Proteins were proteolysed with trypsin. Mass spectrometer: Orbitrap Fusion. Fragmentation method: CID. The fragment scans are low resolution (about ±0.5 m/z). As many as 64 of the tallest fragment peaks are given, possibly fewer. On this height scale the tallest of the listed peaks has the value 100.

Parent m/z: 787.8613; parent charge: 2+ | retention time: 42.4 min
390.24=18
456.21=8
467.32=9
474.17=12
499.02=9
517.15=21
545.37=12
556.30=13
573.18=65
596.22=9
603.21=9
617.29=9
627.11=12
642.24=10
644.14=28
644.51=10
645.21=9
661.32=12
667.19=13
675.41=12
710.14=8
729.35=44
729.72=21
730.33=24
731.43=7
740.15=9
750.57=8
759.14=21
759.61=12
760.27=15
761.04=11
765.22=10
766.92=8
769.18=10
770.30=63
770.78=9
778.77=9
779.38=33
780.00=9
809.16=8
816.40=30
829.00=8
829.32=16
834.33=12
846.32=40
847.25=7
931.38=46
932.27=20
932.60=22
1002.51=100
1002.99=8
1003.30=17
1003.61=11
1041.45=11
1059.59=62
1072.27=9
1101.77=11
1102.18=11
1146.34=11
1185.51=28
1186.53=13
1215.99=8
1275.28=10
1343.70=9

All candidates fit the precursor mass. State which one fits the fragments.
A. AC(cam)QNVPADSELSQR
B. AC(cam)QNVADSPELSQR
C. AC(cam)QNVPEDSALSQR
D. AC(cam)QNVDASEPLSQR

Best fit: B

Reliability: secure
Fragment matches:
390.24  y3
456.21  b4-H2O
474.17  b4
556.30  b5-NH3
573.18  b5
644.14  b6
729.35  y6
778.77  parent-H2O++
816.40  y7
829.32  b8-NH3
846.32  b8
847.25  b8 isotope
931.38  y8
932.27  y8 isotope
1002.51  y9
1072.27  b10
1185.51  b11
1186.53  b11 isotope
1343.70  y12